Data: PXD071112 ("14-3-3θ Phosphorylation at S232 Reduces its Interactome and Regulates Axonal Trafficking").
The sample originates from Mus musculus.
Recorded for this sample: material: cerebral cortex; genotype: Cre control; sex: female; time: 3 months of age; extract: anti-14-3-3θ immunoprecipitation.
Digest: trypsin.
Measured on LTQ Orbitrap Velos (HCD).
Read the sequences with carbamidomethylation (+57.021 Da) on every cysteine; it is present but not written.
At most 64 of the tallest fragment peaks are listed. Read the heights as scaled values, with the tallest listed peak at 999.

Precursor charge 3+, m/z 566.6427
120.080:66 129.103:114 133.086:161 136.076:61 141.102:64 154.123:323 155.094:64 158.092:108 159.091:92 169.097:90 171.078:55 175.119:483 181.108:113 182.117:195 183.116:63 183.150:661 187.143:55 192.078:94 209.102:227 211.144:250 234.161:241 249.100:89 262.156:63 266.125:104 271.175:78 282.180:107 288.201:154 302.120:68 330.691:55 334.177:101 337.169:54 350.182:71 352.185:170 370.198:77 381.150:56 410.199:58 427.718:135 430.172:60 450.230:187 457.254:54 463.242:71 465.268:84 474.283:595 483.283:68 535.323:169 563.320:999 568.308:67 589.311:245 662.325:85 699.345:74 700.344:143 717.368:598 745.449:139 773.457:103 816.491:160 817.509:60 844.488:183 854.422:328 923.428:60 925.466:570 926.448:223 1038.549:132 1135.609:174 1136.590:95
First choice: not identified
Measured neutral mass: 1696.906 Da